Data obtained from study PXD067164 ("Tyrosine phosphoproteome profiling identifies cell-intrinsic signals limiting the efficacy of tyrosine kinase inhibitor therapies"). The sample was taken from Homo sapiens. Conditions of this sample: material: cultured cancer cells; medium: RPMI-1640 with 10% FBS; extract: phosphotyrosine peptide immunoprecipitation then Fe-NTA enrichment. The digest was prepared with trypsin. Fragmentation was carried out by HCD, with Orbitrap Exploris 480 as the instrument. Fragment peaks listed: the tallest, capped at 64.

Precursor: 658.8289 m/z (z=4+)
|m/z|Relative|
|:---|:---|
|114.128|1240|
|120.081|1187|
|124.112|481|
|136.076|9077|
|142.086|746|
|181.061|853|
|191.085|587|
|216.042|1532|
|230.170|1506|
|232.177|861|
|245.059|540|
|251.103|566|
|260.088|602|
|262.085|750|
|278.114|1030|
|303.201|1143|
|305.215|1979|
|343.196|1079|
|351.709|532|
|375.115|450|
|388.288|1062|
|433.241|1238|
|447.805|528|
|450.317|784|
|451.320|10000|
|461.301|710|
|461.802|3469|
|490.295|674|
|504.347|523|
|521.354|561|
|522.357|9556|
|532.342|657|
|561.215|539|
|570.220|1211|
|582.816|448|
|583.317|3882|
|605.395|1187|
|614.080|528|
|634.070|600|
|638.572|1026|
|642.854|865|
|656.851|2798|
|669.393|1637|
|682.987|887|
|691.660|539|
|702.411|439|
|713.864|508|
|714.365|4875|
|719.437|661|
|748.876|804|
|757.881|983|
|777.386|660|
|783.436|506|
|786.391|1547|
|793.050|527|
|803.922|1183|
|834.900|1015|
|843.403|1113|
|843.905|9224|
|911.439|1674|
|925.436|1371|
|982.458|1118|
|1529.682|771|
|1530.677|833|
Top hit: (tmtpro)-GQK(tmtpro)Y(ph)FDSGDYNM(ox)AK(tmtpro)
How sure: confident
Could also be: none
Modified residues: a TMTpro tag on the N-terminus, a TMTpro tag on K3, phosphorylation on Y4, oxidation on M12 and a TMTpro tag on K14
Formula: C95[13C]21H178N21[15N]6O37PS
Precursor mass error: +0.1 ppm
Share of listed intensity explained: 71%
Bond coverage: 12 of 13
Measured neutral mass: 2631.286 Da
Order not shown by the fragments: G1-Q2
Identified fragments:
120.081	immonium F
136.076	immonium Y
216.042	immonium Y(ph)
260.088	internal-DSG
262.085	internal-NM(ox)
278.114	internal-YN
305.215	intact tag
375.115	internal-DSGD
451.320	y1
461.802	b3++
490.295	b2
504.347	y2-H2O
522.357	y2
583.317	b4++
605.395	y3-CH4SO
656.851	b5++
669.393	y3
714.365	b6++
719.437	y4-CH4SO
748.876	b7-H2O++
757.881	b7++
777.386	b8-H2O++
783.436	y4
786.391	b8++
834.900	b9-H2O++
843.905	b9++
925.436	b10++
982.458	b11++